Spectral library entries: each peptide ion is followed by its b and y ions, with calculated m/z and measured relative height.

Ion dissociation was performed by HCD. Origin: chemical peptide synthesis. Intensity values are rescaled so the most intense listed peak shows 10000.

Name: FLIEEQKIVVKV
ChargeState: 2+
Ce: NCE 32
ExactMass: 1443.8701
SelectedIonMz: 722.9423
mzs: [246.181, 261.160, 345.250, 374.244, 444.318, 503.286, 536.324, 557.402, 592.866, 632.329, 649.408, 664.403, 685.497, 760.388, 813.556, 888.483, 942.598, 1001.567, 1071.641, 1100.635, 1184.725, 1199.703]
intensities: [7700, 10000, 1899, 1100, 1600, 600, 900, 400, 2800, 700, 900, 400, 1000, 1000, 900, 1600, 2000, 2700, 4900, 3301, 3401, 2100]
ion: ["y2", "b2", "y3", "b3", "y4", "b4", "y9 2+", "y5", "y10 2+", "b5", "y11 2+", "b11 2+", "y6", "b6", "y7", "b7", "y8", "b8", "y9", "b9", "y10", "b10"]

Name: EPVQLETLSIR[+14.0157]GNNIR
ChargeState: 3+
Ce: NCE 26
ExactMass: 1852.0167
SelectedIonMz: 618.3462
mzs: [372.217, 428.759, 472.275, 528.817, 579.341, 643.862, 700.404, 764.434, 813.968, 862.494]
intensities: [300, 400, 1200, 800, 3701, 10000, 9902, 4700, 2200, 100]
ion: ["y6 2+", "y7 2+", "y8 2+", "y9 2+", "y10 2+", "y11 2+", "y12 2+", "y13 2+", "y14 2+", "y15 2+"]

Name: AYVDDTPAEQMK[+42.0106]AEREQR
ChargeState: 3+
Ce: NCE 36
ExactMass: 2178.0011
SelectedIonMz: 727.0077
mzs: [175.119, 235.108, 303.178, 334.176, 432.220, 588.321, 609.306, 673.828, 709.346, 757.873, 808.396, 865.910, 923.423, 972.958]
intensities: [2800, 6201, 1801, 500, 500, 500, 1300, 800, 500, 10000, 7598, 3701, 6001, 5098]
ion: ["y1", "b2", "y2", "b3", "y3", "y4", "y9 2+", "y10 2+", "y11 2+", "y12 2+", "y13 2+", "y14 2+", "y15 2+", "y16 2+"]

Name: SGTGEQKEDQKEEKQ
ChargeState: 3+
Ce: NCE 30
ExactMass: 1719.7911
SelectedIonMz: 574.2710
mzs: [145.061, 147.076, 246.108, 275.171, 395.209, 404.214, 466.701, 533.257, 645.320, 709.842, 738.352, 787.868, 788.876, 817.369, 932.396]
intensities: [1904, 7617, 1428, 1904, 4761, 952, 952, 1428, 2856, 952, 10000, 5239, 6665, 3809, 3333]
ion: ["b2", "y1", "b3", "y2", "y6 2+", "y3", "b9 2+", "y4", "y10 2+", "y11 2+", "y12 2+", "b14 2+", "y13 2+", "b8", "b9"]

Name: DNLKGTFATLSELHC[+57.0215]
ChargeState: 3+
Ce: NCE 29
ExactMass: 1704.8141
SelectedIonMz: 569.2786
mzs: [179.048, 230.077, 315.166, 316.107, 323.137, 343.161, 379.679, 388.701, 424.219, 429.191, 430.203, 471.256, 474.743, 528.278, 558.234, 574.801, 629.325, 645.266, 682.337, 738.879, 758.350, 776.394, 847.431, 859.398, 948.479]
intensities: [1400, 1400, 200, 3301, 300, 600, 700, 100, 300, 2000, 500, 200, 800, 100, 1600, 200, 800, 10000, 200, 100, 2600, 1400, 1300, 1300, 1100]
ion: ["y1", "b2", "b6 2+", "y2", "y5 2+", "b3", "y6 2+", "b7 2+", "b8 2+", "y3", "y7 2+", "b4", "b9 2+", "b5", "y4", "b11 2+", "b6", "y5", "y12 2+", "y13 2+", "y6", "b7", "b8", "y7", "b9"]

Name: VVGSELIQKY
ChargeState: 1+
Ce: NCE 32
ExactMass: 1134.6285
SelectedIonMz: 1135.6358
mzs: [199.144, 256.166, 310.176, 343.198, 438.235, 472.240, 551.319, 585.324, 664.403, 698.408, 793.445, 826.467, 880.477, 937.499, 954.562]
intensities: [1300, 600, 3899, 800, 3101, 3501, 3201, 10000, 2600, 4500, 600, 1899, 800, 2300, 1300]
ion: ["b2", "b3", "y2", "b4", "y3", "b5", "y4", "b6", "y5", "b7", "y6", "b8", "y7", "y8", "b9"]

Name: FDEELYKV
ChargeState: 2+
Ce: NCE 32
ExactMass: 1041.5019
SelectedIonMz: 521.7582
mzs: [118.086, 246.181, 261.668, 263.103, 392.145, 409.245, 463.219, 521.188, 522.329, 634.272, 651.371, 780.414, 797.335, 895.441]
intensities: [1400, 10000, 200, 8599, 2300, 5200, 100, 2000, 2900, 700, 2500, 5898, 300, 7700]
ion: ["y1", "y2", "y4 2+", "b2", "b3", "y3", "b7 2+", "b4", "y4", "b5", "y5", "y6", "b6", "y7"]

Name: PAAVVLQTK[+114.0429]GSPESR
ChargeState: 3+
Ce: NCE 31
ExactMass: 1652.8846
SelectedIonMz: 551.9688
mzs: [169.097, 175.119, 240.134, 244.627, 262.151, 339.203, 437.723, 438.271, 488.246, 551.355, 575.278, 608.818, 632.300, 658.352, 679.414, 743.405, 778.923, 780.461, 874.438, 975.485, 1103.544, 1216.628, 1315.696]
intensities: [2200, 400, 2300, 500, 1801, 3501, 1100, 3601, 5200, 2000, 1600, 900, 10000, 900, 1000, 500, 500, 500, 2000, 3501, 1200, 500, 200]
ion: ["b2", "y1", "b3", "y4 2+", "y2", "b4", "y7 2+", "b5", "y4", "b6", "y5", "y10 2+", "y6", "y11 2+", "b7", "y13 2+", "y14 2+", "b8", "y7", "y8", "y9", "y10", "y11"]